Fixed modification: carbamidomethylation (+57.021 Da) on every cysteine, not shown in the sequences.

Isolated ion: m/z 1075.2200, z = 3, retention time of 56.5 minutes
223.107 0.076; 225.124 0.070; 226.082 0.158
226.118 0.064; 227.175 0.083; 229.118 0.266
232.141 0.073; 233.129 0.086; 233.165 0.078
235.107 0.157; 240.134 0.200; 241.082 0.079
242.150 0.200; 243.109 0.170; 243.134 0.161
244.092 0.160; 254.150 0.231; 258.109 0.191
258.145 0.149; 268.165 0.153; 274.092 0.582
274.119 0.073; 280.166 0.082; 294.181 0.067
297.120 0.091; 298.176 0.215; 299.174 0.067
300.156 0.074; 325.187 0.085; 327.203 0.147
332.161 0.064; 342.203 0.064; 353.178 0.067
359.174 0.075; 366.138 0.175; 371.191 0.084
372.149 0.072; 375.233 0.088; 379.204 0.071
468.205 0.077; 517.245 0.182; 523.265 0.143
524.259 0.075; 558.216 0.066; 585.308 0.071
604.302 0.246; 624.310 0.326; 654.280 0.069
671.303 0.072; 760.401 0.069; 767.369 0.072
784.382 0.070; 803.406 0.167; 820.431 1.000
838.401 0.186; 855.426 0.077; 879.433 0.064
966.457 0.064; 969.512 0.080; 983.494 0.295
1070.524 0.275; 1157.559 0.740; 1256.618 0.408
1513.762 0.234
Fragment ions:
| m/z | ion |
|---|---|
| 820.431 | y8 |
| 1157.559 | y11 |
| 1256.618 | y12 |
| 624.310 | y6 |
| 983.494 | y9 |
| 1070.524 | y10 |
| 229.118 | b2 |
| 1513.762 | y15 |
| 298.176 | internal PVT |
| 240.134 | internal LGS-18 |
| 242.150 | internal AIG |
| 258.109 | internal QE |
| 243.109 | internal NQ |
| 803.406 | y8-17 |
| 243.134 | internal EL |
| 235.107 | internal SF |
| 258.145 | internal LGS |
| 523.265 | y5 |
| 371.191 | internal QEL |
| 227.175 | internal LL |
| 280.166 | internal PVT-18 |
| 359.174 | internal NML |
| 300.156 | b3 |
| 232.141 | y2 |
| 671.303 | b6 |
| 372.149 | internal NQE |
| 225.124 | internal EL-18 |
| 784.382 | b7 |
Call: IDANQELLAIGLTNMLGSLVSSYPVTGSFGR 0.90
Modifications: none
Share of listed intensity explained: 59%
Bond coverage: 13 of 30
Organism: Homo sapiens
Precursor neutral mass: 3222.638 Da
Order taken from the database: I1-D2, N4-E6, L8-L16, G17-L19, P24-V25, G27-F29, G30-R31

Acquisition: The sample was sourced from Homo sapiens. Conditions of this sample: material: urinary exosomes. Digestion protease: trypsin. The experiment used HCD for fragmentation.